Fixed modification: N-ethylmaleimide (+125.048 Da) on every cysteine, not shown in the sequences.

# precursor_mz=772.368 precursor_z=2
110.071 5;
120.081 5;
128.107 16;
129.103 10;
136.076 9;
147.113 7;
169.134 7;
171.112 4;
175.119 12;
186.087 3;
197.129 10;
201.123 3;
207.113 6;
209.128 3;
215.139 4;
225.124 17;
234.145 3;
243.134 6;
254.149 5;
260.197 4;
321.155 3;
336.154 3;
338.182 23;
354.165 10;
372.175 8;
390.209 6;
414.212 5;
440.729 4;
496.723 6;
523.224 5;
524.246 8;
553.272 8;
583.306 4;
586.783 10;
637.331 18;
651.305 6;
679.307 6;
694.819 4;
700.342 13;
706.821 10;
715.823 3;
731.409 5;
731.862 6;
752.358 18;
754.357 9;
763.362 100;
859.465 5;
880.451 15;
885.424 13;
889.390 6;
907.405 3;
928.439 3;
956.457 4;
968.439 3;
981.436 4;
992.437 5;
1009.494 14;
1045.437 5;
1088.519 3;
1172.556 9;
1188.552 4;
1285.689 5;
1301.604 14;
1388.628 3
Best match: (ac)-ISEYEKDLGEYR
Estimated confidence: good, 85%
Monoisotopic mass: 1542.7202 Da
Explained intensity: 62%
Source protein: Kinesin heavy chain (Khc, P17210)
Position in protein: 646-657
Species: Drosophila melanogaster
Order not shown by the fragments: G9-E10
Annotation:
- 763.362: parent-H2O++
- 338.182: y2+
- 752.358: y6+
- 637.331: y5+
- 225.124: b2-H2O+
- 128.107: a1+
- 880.451: y7+
- 1301.604: y10+
- 1009.494: y8+
- 175.119: y1+
- 354.165: b3-H2O+
- 586.783: y9++
- 1172.556: y9+
- 136.076: imm(Y)
- 524.246: y4+
- 372.175: b3+
- 651.305: y10++
- 889.390: b7-H2O+
- 243.134: b2+
- 215.139: a2+
- 171.112: int. LG
- 1188.552: b10-H2O+
- 440.729: y7++
- 694.819: y11++
- 1388.628: y11+
- 321.155: y2-NH3+
- 907.405: b7+

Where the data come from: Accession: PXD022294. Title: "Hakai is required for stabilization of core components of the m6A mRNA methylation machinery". Taxon: Drosophila melanogaster. Recorded for this sample: strain: S2R+; material: cells; genotype: control knockdown (lacZ dsRNA). The peptides result from digestion with trypsin. MS/MS on Q Exactive Plus, fragmentation by HCD.